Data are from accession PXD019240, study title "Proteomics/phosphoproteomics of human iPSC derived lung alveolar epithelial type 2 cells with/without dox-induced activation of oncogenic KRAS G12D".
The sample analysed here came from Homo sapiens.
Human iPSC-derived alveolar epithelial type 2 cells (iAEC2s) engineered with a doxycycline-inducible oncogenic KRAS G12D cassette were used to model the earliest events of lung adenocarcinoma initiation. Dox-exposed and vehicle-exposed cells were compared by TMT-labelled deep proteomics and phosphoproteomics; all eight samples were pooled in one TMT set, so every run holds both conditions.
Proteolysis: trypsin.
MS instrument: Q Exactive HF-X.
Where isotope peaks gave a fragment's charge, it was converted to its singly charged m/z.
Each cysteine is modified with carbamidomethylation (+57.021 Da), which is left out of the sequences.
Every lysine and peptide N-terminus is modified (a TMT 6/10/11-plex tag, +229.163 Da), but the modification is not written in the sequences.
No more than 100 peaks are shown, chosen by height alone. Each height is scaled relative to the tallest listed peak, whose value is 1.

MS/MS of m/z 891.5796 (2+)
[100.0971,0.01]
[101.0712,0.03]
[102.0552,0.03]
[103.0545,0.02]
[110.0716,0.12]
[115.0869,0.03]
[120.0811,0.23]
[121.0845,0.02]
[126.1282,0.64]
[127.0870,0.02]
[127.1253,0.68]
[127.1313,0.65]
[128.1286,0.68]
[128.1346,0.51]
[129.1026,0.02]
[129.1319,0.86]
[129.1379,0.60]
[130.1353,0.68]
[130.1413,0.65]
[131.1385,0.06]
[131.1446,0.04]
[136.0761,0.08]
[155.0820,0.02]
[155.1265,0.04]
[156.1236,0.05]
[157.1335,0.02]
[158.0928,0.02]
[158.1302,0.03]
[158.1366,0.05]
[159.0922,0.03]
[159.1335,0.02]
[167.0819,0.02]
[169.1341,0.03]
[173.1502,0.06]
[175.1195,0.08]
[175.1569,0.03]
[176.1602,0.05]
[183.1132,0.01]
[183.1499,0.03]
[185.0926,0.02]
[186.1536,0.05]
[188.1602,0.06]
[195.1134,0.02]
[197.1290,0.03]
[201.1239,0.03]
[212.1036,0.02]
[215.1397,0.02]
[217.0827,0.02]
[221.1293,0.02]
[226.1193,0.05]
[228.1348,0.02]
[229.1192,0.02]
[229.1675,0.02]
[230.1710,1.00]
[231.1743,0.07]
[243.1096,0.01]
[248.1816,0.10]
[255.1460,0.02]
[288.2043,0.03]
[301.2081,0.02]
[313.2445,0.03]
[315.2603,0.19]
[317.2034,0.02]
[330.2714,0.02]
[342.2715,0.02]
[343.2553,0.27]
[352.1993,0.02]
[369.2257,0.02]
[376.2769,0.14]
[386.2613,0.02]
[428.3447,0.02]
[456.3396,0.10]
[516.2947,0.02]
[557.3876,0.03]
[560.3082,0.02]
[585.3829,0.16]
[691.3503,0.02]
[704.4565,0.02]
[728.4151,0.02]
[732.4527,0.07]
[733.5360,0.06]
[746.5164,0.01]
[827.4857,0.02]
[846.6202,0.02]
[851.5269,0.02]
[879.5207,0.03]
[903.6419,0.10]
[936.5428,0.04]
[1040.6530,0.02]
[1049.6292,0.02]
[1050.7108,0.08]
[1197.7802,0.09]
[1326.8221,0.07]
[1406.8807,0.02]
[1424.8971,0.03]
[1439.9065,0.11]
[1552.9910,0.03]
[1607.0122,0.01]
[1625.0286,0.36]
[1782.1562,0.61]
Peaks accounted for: y1 (376.2769) | y2 (733.5360) | y3 (846.6202) | y4 (903.6419) | y5 (1050.7108) | y6 (1197.7802) | y7 (1326.8221) | y8 (1439.9065) | b1 (343.2553) | b2 (456.3396) | b3 (585.3829) | b4 (732.4527) | b5 (879.5207) | b6 (936.5428) | b7 (1049.6292) | b8 (1406.8807) | a1 (315.2603) | a2 (428.3447) | a3 (557.3876) | a4 (704.4565) | a5 (851.5269) | precursor (1782.1562) | Imm-E (102.0552) | Imm-F (120.0811) | cleaved tag (230.1710) | reporter ion (126.1282) | reporter ion (127.1253) | reporter ion (127.1313) | reporter ion (128.1286) | reporter ion (128.1346) | reporter ion (129.1319) | reporter ion (129.1379) | reporter ion (130.1353) | reporter ion (130.1413) | reporter ion (131.1385) | reporter ion (131.1446) | Imm-F M+1 (121.0845) | cleaved tag M+1 (231.1743)
Likeliest peptide: ILEFFGLKK
P(correct): 0.99
Lower-ranked matches: n/a
Molecular formula: C79[13C]12H147N14[15N]3O18 | Calculated monoisotopic mass: 1781.1424 Da | Precursor error: +1.3 ppm | Matched intensity: 82% | Bonds covered: 8 of 8 | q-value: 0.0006 | From protein: Protein disulfide-isomerase (P4HB, P07237) | Organism: Homo sapiens | Measured neutral mass: 1781.145 Da | Order taken from the database: none